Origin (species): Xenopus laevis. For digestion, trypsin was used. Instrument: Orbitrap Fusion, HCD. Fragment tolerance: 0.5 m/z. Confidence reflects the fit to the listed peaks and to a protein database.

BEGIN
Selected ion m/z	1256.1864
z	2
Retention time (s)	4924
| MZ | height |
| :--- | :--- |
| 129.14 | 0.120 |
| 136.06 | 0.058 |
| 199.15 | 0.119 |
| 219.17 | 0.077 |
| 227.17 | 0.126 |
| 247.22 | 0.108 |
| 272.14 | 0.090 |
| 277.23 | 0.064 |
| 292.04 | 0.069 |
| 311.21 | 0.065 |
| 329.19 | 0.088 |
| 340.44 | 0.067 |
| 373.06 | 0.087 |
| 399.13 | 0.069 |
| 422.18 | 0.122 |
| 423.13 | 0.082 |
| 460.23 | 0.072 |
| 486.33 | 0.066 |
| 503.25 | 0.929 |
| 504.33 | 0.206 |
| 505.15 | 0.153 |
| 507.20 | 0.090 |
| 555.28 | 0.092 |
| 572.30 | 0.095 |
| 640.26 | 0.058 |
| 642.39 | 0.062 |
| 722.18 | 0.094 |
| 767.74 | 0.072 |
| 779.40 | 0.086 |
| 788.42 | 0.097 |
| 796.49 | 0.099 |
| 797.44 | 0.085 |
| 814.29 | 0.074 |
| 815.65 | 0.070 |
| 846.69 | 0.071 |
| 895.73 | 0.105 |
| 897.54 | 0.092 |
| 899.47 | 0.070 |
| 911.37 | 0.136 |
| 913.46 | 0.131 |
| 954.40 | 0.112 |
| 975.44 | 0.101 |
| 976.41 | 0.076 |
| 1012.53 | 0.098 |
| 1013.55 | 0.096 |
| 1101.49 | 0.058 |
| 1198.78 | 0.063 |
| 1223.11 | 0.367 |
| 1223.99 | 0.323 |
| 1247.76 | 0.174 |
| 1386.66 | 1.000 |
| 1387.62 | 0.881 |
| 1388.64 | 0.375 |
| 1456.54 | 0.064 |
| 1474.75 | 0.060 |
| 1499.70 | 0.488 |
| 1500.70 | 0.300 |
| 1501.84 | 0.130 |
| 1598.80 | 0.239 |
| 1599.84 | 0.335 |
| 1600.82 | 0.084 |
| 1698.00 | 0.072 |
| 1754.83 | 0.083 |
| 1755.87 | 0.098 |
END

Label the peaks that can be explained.
272.14 y(2), 373.06 y(3), 460.23 y(4), 975.44 y(9), 1386.66 y(13), 1499.70 y(14), 1598.80 y(15), 1698.00 y(16), 1754.83 y(17), 227.17 b(2), 555.28 b(5), 814.29 b(8), 913.46 b(9), 1012.53 b(10), 796.49 b(8)-H2O, 199.15 a(2), 399.13 a(4), 976.41 y(9) 13C, 1387.62 y(13) 13C, 1500.70 y(14) 13C, 1755.87 y(17) 13C

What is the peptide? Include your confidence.
1) ILLSQTTGVVLPAQDETALTSTPR, 99%

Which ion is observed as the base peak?
What appears at m/z 1386.66 is y(13), namely the last 13 residues (PAQDETALTSTPR), charge 1+.

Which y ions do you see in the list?
y2, y3, y4, y9, y13, y14, y15, y16 and y17.